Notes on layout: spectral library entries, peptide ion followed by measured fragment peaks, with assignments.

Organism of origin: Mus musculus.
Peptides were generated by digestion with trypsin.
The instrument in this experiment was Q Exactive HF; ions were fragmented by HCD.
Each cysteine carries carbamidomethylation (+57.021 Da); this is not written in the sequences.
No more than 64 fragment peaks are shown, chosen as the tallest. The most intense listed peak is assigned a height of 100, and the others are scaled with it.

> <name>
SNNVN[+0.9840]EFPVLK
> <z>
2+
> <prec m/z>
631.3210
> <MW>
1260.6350
peak 120.08 39 [F immonium]
peak 129.07 10
peak 129.10 50 [y1-H2O]
peak 130.09 30 [y1-NH3]
peak 136.08 25
peak 141.10 5
peak 143.12 5
peak 147.11 46 [y1]
peak 157.06 23
peak 157.13 9
peak 159.09 17
peak 167.04 5
peak 169.10 10
peak 169.13 31 [internal-PV-CO]
peak 174.09 5 [a2]
peak 175.12 44
peak 183.11 9
peak 183.15 10
peak 185.06 25 [b2-NH3]
peak 185.13 9
peak 186.12 30 [internal-NV-CO]
peak 187.14 25
peak 197.13 30 [internal-PV]
peak 201.12 20
peak 202.08 99 [b2]
peak 213.09 5
peak 214.12 9 [internal-NV]
peak 215.14 14
peak 217.14 9
peak 222.04 7
peak 229.09 10 [internal-NN]
peak 229.12 10
peak 240.10 10
peak 242.18 5 [y2-H2O]
peak 245.07 15 [internal-N[+0.9840]E]
peak 245.13 5 [internal-FP]
peak 246.12 5
peak 258.14 5
peak 260.20 43 [y2]
peak 288.20 5
peak 299.10 25 [b3-NH3]
peak 301.19 5
peak 310.21 17 [internal-PVL]
peak 316.12 39 [b3]
peak 344.20 9 [internal-FPV]
peak 353.14 26
peak 370.17 9
peak 387.20 5 [a4]
peak 392.15 10 [internal-N[+0.9840]EF]
peak 415.19 5 [b4]
peak 456.32 100 [y4]
peak 489.20 11 [internal-N[+0.9840]EFP]
peak 496.17 9
peak 587.35 5
peak 588.26 10
peak 603.39 29 [y5]
peak 714.41 5 [y6-H2O]
peak 732.43 24 [y6]
peak 772.39 12
peak 847.45 72 [y7]
peak 946.52 17 [y8]
peak 963.44 10
peak 1060.56 13 [y9]
peak 1125.59 11
//
Probability: 99%

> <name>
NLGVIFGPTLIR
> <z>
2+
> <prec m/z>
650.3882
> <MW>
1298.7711
peak 120.08 40 [F immonium]
peak 129.07 3
peak 129.10 23
peak 130.06 2
peak 130.09 10
peak 136.07 27
peak 141.10 7
peak 147.11 14
peak 155.12 12
peak 159.09 10
peak 169.13 4
peak 171.11 2 [internal-LG]
peak 173.13 3
peak 175.12 22 [y1]
peak 183.11 18
peak 183.15 8
peak 185.16 6 [internal-VI-CO]
peak 187.14 3 [internal-TL-CO]
peak 197.13 7 [internal-TL-H2O]
peak 199.18 6 [internal-LI-CO]
peak 200.14 68 [a2]
peak 201.12 3
peak 211.11 13 [b2-NH3]
peak 211.14 5
peak 213.16 3 [internal-VI]
peak 215.14 8 [internal-TL]
peak 223.15 2
peak 225.16 2
peak 226.12 7
peak 227.17 3 [internal-LI]
peak 228.13 100 [b2]
peak 233.16 14 [internal-IF-CO]
peak 243.13 3
peak 248.05 6
peak 251.15 6
peak 261.16 9 [internal-IF]
peak 268.13 8 [b3-NH3]
peak 270.18 6 [internal-LGV]
peak 285.15 74 [b3]
peak 288.20 2 [y2]
peak 294.18 3 [internal-PTL-H2O]
peak 304.98 3
peak 312.19 2 [internal-PTL]
peak 339.20 3
peak 356.23 9 [a4]
peak 376.26 8
peak 384.22 20 [b4]
peak 599.38 14 [y5]
peak 629.36 2
peak 639.38 3 [y6-NH3]
peak 656.41 51 [y6]
peak 736.42 3
peak 778.41 2
peak 786.44 3 [y7-NH3]
peak 803.47 67 [y7]
peak 813.47 7
peak 860.49 3
peak 916.56 78 [y8]
peak 927.52 3
peak 1015.62 15 [y9]
peak 1072.64 62 [y10]
peak 1072.90 3
peak 1074.65 8
peak 1195.71 3
//
Probability: 99%

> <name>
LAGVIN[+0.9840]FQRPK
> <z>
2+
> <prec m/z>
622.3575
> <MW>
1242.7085
peak 120.08 35 [F immonium]
peak 129.10 56 [y1-H2O]
peak 130.09 14 [y1-NH3]
peak 136.07 10
peak 145.10 7
peak 147.11 24 [y1]
peak 157.10 7 [internal-GV]
peak 157.13 38 [a2]
peak 169.13 6
peak 173.09 7
peak 175.12 14
peak 176.11 22
peak 183.11 4
peak 185.13 45 [b2]
peak 185.16 8
peak 197.13 6
peak 200.14 16
peak 221.13 26
peak 226.12 6
peak 228.13 19 [internal-AGV]
peak 231.11 26
peak 239.11 4
peak 242.15 83 [b3]
peak 244.16 9 [y2]
peak 249.12 12
peak 251.15 4
peak 260.19 9
peak 266.16 8
peak 270.18 8 [internal-GVI]
peak 284.17 16
peak 302.15 10
peak 313.22 70 [a4]
peak 322.18 7
peak 341.22 28 [b4]
peak 345.20 7
peak 357.16 21
peak 395.71 4 [y6²⁺]
peak 397.25 10
peak 400.26 8 [y3]
peak 452.25 17 [y7²⁺]
peak 509.27 11
peak 528.32 10 [y4]
peak 530.30 9 [y9²⁺]
peak 553.34 11
peak 565.81 7 [y10²⁺]
peak 604.34 7
peak 660.34 6
peak 662.32 7
peak 675.39 78 [y5]
peak 753.46 13
peak 773.39 13 [y6-NH3]
peak 774.44 20
peak 775.42 7
peak 790.42 100 [y6]
peak 820.49 6
peak 824.49 12
peak 887.53 14
peak 903.50 77 [y7]
peak 921.53 4
peak 925.54 10
peak 986.60 6
peak 996.58 14
peak 1059.59 25 [y9]
peak 1130.62 9 [y10]
//
Probability: 99%

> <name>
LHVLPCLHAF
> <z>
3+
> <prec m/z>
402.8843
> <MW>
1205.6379
peak 120.08 48 [F immonium]
peak 129.07 2
peak 129.10 10
peak 130.06 9
peak 130.09 2
peak 133.04 8 [C(cam) immonium]
peak 136.08 11
peak 143.12 3
peak 147.11 10
peak 157.13 4
peak 158.09 2
peak 159.09 4
peak 159.87 2
peak 166.06 19
peak 166.09 5 [y1]
peak 175.12 20
peak 178.13 2
peak 181.11 4 [internal-HA-CO]
peak 185.13 4
peak 185.16 4
peak 187.09 2
peak 199.18 3
peak 209.10 17 [internal-HA]
peak 215.11 2
peak 218.16 10
peak 222.00 10
peak 223.15 17 [a2]
peak 233.16 5
peak 234.12 20
peak 234.14 2
peak 244.16 3
peak 251.15 100 [b2]
peak 258.09 3 [internal-PC]
peak 260.19 4
peak 275.17 2
peak 304.96 3
peak 304.99 2
peak 322.19 10 [internal-LHA]
peak 332.21 8 [b3-H2O]
peak 350.17 3
peak 350.22 79 [b3]
peak 372.68 3 [y6²⁺]
peak 374.18 17 [y3]
peak 378.21 9
peak 393.17 3
peak 411.18 13 [internal-CLH]
peak 435.31 3 [a4]
peak 463.30 19 [b4]
peak 476.26 3
peak 480.24 3
peak 487.26 4 [y4]
peak 506.24 3
peak 508.23 4 [internal-PCLH]
peak 647.30 10 [y5]
peak 744.34 3 [y6]
//
Probability: 99%

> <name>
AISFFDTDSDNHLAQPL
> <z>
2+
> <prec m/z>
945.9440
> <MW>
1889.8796
peak 120.08 29 [F immonium]
peak 129.10 7
peak 130.07 2
peak 132.10 6 [y1]
peak 136.08 7
peak 147.11 8
peak 157.13 43 [a2]
peak 175.12 7
peak 183.11 2 [internal-IS-H2O]
peak 183.15 3
peak 185.13 33 [b2]
peak 201.09 2
peak 201.12 2 [internal-IS]
peak 203.07 7 [internal-DS]
peak 207.11 24 [internal-SF-CO]
peak 213.09 2
peak 221.99 8
peak 229.15 100 [y2]
peak 229.18 3
peak 235.11 16 [internal-SF]
peak 243.13 2
peak 245.08 3
peak 254.15 24 [b3-H2O]
peak 259.18 2
peak 267.15 3
peak 272.16 19 [b3]
peak 288.20 6
peak 332.11 13 [internal-DTD]
peak 339.20 10 [y3-H2O]
peak 373.22 3
peak 382.18 8 [internal-SFF]
peak 401.22 8 [b4-H2O]
peak 436.23 2 [internal-NHLA]
peak 479.18 2
peak 497.20 3 [internal-SFFD]
peak 498.30 3
peak 540.23 3
peak 567.25 4
peak 638.29 3
peak 753.31 2
peak 766.33 3
peak 785.27 3
peak 854.36 6
peak 871.38 2
peak 881.37 2
peak 898.36 7
peak 932.33 3
peak 969.39 8
peak 982.43 3
peak 1045.42 3
peak 1097.44 9
peak 1116.45 3
peak 1166.45 3
peak 1244.51 13
peak 1325.59 6 [y12]
peak 1350.55 13 [b12]
peak 1455.65 3 [y13-NH3]
peak 1463.66 2
peak 1472.65 7 [y13]
peak 1478.60 6
peak 1534.68 7 [b14]
peak 1535.66 3
peak 1662.74 8 [b15]
peak 1663.72 5
//
Probability: 99%